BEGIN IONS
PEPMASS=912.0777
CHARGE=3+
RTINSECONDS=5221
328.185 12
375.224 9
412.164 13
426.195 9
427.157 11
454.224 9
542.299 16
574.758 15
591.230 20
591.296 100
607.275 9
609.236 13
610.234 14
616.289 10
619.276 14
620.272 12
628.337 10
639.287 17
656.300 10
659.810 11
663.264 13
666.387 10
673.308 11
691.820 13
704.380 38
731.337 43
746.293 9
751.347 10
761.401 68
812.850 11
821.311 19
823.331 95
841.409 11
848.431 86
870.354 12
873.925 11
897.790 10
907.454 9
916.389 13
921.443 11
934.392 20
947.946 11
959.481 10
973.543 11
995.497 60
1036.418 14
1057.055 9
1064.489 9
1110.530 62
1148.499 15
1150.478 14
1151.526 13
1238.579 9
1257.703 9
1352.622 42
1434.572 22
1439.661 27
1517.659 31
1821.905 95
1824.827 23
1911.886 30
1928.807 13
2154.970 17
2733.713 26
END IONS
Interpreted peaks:
b3	328.185
y3	375.224
b5-H2O	454.224
y5	591.296
b6	619.276
y6	704.380
y7	761.401
b8	823.331
y16-H2O^2+	841.409
y8	848.431
y18-NH3^2+	947.946
y9	995.497
y10	1110.530
b11	1148.499
y12	1238.579
y13	1352.622
y14	1439.661
y18	1911.886
Sequence: DVLSGM(ox)GM(ox)PDIFSNGADFSGISEDLK 0.99
Mods: oxidation on M6 and oxidation on M8; Molecular formula: C116H180N28O44S2; Theoretical neutral mass: 2733.2150 Da; Bonds covered: 14 of 25; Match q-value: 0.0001; Neutral mass: 2733.211 Da; Order not fixed by the main ion series: D1-L3, S4-M6, G7-M8, P9-I11, G15-A16, S22-E23, D24-K26

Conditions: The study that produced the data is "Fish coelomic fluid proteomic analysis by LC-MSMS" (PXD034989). The digestion used trypsin. Spectra were acquired on timsTOF Pro.